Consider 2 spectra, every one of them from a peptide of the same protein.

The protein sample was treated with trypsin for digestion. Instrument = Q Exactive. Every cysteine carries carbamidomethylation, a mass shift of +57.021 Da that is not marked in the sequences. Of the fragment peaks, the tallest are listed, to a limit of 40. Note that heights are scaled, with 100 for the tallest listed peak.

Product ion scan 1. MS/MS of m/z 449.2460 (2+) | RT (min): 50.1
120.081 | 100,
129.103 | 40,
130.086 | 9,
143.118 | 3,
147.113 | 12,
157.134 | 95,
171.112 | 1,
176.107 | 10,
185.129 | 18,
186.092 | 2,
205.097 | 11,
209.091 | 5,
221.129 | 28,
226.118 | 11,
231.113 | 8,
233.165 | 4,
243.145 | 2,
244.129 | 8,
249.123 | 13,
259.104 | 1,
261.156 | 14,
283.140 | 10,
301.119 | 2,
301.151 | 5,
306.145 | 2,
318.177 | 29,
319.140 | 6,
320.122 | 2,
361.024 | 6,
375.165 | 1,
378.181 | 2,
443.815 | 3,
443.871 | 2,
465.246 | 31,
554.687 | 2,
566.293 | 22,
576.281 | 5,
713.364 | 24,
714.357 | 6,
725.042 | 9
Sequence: ALFTFGNK - 0.99
Matched peaks:
| m/z | ion |
|---|---|
| 147.113 | y1 +K |
| 261.156 | y2 +N |
| 318.177 | y3 +G |
| 465.246 | y4 +F |
| 566.293 | y5 +T |
| 713.364 | y6 +F |
| 185.129 | b2 +AL |
| 129.103 | y1-H2O |
| 130.086 | y1-NH3 |
| 243.145 | y2-H2O |
| 244.129 | y2-NH3 |
| 301.151 | y3-NH3 |
| 157.134 | a2 |
| 205.097 | int(FG) |
| 221.129 | int(FT-CO) |
| 231.113 | int(FT-H2O) |
| 249.123 | int(FT) |
| 306.145 | int(TFG) |
| 319.140 | int(FGN) |
| 120.081 | imm F |

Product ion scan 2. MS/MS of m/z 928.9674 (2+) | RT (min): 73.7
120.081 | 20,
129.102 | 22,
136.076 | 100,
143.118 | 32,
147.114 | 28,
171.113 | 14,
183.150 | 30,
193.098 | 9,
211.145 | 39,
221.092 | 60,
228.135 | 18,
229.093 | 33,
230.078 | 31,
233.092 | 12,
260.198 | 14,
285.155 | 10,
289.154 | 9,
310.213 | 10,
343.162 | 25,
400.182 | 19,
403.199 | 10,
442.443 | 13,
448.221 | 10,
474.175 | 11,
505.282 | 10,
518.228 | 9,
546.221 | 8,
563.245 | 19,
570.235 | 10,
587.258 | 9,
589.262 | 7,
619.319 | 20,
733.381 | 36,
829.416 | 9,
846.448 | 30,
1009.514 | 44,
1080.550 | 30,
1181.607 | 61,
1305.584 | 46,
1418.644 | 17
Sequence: YGINDLTAYLNNNMIK - 0.99
Matched peaks:
| m/z | ion |
|---|---|
| 147.114 | y1 +K |
| 260.198 | y2 +I |
| 505.282 | y4 +NM |
| 619.319 | y5 +N |
| 733.381 | y6 +N |
| 846.448 | y7 +L |
| 1009.514 | y8 +Y |
| 1080.550 | y9 +A |
| 1181.607 | y10 +T |
| 221.092 | b2 +YG |
| 448.221 | b4 +IN |
| 563.245 | b5 +D |
| 129.102 | y1-H2O |
| 829.416 | y7-NH3 |
| 546.221 | b5-NH3 |
| 193.098 | a2 |
| 143.118 | int(GI-CO) |
| 171.113 | int(GI) |
| 228.135 | int(IN) |
| 229.093 | int(NN) |
| 230.078 | int(ND) |
| 285.155 | int(GIN) |
| 343.162 | int(IND) |
| 400.182 | int(GIND) |
| 474.175 | int(NNNM) |
| 136.076 | imm Y |

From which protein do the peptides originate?
Tetratricopeptide repeat protein (FUT82_11740, A0A0B7H223, Treponema phagedenis).

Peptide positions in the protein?
ALFTFGNK (275-282), YGINDLTAYLNNNMIK (579-594).

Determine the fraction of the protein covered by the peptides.
Sequence coverage: 24/685 residues, 4%.